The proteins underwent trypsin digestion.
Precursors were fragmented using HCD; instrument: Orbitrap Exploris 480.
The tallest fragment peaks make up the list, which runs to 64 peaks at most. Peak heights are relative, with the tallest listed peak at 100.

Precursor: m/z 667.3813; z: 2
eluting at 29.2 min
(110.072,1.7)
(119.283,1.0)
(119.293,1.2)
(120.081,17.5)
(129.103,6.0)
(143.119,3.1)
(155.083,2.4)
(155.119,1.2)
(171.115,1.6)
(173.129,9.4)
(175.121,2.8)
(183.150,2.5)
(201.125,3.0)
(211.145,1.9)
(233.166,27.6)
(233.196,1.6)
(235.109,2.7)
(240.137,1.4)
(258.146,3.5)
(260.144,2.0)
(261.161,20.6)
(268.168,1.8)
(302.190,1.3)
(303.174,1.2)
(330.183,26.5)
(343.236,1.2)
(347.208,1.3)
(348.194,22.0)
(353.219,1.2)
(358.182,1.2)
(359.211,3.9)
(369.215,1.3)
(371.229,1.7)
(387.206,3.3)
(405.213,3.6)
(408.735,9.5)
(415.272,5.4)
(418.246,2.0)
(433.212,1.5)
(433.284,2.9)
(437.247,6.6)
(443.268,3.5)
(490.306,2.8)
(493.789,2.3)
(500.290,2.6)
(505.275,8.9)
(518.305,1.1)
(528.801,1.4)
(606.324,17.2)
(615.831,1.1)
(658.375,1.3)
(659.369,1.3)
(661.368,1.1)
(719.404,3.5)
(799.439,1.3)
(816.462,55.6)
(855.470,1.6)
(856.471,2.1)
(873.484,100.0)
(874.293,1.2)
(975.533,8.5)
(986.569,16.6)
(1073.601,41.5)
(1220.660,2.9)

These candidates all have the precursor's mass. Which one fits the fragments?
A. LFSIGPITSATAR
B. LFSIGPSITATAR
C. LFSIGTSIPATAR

A: LFSIGPITSATAR.

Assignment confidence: 99%
Ion assignments: [(120.081, "Imm-F"), (143.119, "internal-IG-CO"), (155.083, "internal-GP"), (171.115, "internal-IG"), (173.129, "internal-SI-CO"), (175.121, "y1"), (183.150, "internal-PI-CO"), (201.125, "internal-SI"), (211.145, "internal-PI"), (233.166, "a2"), (235.109, "internal-FS"), (240.137, "internal-SIG-H2O"), (258.146, "internal-SIG"), (261.161, "b2"), (268.168, "internal-IGP"), (330.183, "b3-H2O"), (347.208, "y3"), (348.194, "b3"), (369.215, "internal-GPIT"), (405.213, "internal-FSIG"), (408.735, "y8^2"), (418.246, "y4"), (437.247, "y9^2"), (443.268, "b4-H2O"), (490.306, "a5"), (493.789, "y10^2"), (500.290, "b5-H2O"), (505.275, "y5"), (518.305, "b5"), (606.324, "y6"), (658.375, "precursor-H2O^2"), (719.404, "y7"), (799.439, "y8-NH3"), (816.462, "y8"), (855.470, "y9-H2O"), (873.484, "y9"), (986.569, "y10"), (1073.601, "y11"), (1220.660, "y12")]